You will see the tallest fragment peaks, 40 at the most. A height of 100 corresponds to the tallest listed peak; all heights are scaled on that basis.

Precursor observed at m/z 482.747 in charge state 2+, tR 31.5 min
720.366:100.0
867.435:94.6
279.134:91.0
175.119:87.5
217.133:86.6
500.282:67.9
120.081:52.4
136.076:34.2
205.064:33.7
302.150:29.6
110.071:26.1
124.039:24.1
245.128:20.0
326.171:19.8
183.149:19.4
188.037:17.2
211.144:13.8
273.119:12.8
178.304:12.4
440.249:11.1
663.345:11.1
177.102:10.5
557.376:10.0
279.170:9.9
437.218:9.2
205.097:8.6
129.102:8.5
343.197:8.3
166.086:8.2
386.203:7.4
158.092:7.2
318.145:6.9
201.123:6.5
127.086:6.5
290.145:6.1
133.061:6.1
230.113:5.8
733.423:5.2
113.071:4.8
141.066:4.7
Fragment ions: 720.37 y(6); 867.44 y(7); 175.12 y(1); 217.13 a(2); 500.28 y(4); 120.08 imm(F); 136.08 imm(Y); 302.15 b(3); 245.13 b(2); 326.17 int(PLD); 183.15 int(PL-CO); 211.14 int(PL); 273.12 y(2)-NH3; 663.35 y(5); 177.10 int(FG-CO); 205.10 int(FG); 386.20 y(3)-NH3; 158.09 y(1)-NH3; 318.15 int(GYP); 290.15 y(2)
Shortlist:
- PFGYPLDR	firm, 99%
Molecular formula: C46H65N11O12 | Monoisotopic mass: 963.4814 Da | Matched intensity: 69% | Bond coverage: 6 of 7 | Observed mass: 963.479 Da | Order not shown by the fragments: P5-L6

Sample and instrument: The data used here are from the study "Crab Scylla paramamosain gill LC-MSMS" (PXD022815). The sample material stems from Scylla paramamosain. Protein cleavage by trypsin. The instrument in this experiment was Orbitrap Fusion Lumos; ions were fragmented by HCD.